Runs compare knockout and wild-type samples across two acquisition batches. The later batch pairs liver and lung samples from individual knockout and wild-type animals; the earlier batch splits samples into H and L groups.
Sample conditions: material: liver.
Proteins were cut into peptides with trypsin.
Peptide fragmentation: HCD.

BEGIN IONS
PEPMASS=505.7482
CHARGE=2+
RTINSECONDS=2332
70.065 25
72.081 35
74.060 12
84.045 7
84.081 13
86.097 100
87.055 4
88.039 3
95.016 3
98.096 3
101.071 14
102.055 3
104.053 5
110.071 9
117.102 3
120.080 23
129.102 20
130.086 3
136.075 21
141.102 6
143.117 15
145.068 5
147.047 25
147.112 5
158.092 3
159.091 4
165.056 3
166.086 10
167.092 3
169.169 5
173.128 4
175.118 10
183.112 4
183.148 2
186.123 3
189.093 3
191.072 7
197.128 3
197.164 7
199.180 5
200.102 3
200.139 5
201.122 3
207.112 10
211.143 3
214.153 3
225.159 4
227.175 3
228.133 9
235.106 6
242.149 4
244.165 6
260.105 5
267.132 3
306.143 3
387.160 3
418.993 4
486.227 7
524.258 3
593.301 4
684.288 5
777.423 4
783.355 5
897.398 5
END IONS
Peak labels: [(86.097, "Imm-L/I"), (72.081, "Imm-V"), (136.075, "Imm-Y"), (175.118, "y1"), (228.133, "b2"), (783.355, "y5"), (684.288, "y4"), (897.398, "y6"), (200.139, "a2"), (87.055, "Imm-N"), (159.091, "Imm-W"), (524.258, "y3"), (158.092, "y1-NH3")]
Sequence: INVC[Carbamidomethyl]YWR [almost certain, 98%]
Elemental formula: C46H67N13O11S
Monoisotopic mass: 1009.4804 Da
Error: +1.5 ppm
Bond coverage: 5 of 6
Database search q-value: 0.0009
Measured neutral mass: 1009.482 Da
Order not shown by the fragments: Y5-W6